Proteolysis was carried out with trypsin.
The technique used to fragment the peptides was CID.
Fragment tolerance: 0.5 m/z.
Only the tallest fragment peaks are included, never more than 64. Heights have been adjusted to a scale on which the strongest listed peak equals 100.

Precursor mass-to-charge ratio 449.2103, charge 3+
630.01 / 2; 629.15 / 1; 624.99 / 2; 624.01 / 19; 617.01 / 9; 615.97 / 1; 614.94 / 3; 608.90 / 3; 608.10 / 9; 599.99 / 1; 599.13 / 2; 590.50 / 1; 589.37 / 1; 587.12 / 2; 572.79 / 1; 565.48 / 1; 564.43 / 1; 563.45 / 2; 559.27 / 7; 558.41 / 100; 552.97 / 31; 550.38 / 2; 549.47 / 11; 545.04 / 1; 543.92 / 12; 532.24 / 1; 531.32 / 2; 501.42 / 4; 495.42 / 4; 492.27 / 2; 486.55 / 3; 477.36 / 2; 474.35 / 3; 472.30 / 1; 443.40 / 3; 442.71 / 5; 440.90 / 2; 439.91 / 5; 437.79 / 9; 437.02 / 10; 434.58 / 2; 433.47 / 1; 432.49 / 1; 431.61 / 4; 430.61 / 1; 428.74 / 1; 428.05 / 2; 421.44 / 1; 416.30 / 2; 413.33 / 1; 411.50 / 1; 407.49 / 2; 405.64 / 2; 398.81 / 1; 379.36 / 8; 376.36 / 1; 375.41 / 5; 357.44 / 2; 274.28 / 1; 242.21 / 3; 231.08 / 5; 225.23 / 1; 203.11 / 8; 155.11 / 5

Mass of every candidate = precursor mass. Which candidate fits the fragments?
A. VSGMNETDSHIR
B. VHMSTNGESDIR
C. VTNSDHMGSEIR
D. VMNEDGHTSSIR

D, which is VMNEDGHTSSIR. Tally of matched b and y ions: 4 for A, 3 for B, 4 for C and 12 for D.

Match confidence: 99%
Fragment matches: 558.41 is y_10++ | 624.01 is y_11++ | 549.47 is y_10-H2O++ | 437.02 is y_8++ | 379.36 is y_7++ | 231.08 is b_2+ | 375.41 is y_3+ | 501.42 is y_9++ | 474.35 is b_4+ | 486.55 is b_9++ | 563.45 is y_5+ | 376.36 is y_3+ isotope